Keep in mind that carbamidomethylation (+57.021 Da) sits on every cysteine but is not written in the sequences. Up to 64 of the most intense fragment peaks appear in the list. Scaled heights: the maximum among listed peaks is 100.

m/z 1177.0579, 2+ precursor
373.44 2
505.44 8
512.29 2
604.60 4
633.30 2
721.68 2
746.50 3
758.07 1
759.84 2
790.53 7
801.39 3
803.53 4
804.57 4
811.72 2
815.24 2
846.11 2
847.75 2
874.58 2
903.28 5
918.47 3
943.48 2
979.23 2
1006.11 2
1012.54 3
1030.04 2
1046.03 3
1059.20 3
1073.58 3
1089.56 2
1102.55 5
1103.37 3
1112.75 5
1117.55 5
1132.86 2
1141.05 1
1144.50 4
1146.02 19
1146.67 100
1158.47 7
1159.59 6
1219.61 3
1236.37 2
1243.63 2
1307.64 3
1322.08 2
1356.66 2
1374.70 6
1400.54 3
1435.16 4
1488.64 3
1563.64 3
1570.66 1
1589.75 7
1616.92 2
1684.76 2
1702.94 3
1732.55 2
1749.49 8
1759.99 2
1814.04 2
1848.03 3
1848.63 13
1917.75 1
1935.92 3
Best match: NFM[+15.9949]ELLTNQEAQQWVSGWR (secure)
Modified residues: oxidation on M3
Theoretical neutral mass: 2352.0957 Da
Matched intensity: 24%
Bond coverage: 10 of 18
Observed mass: 2352.101 Da
Peak identities: 505.44 y4 | 790.53 y6 | 918.47 y7 | 1117.55 y9 | 1374.70 y11 | 1488.64 y12 | 1589.75 y13 | 1702.94 y14 | 979.23 b8 | 1307.64 b11 | 1563.64 b13 | 1848.63 b15 | 1935.92 b16 | 1356.66 y11-H2O | 633.30 b5-H2O | 746.50 b6-H2O | 1219.61 b10-NH3

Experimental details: The proteins underwent trypsin digestion. Spectra from LTQ Orbitrap, fragmentation method CID. MS2 resolution: low (0.5 m/z tolerance).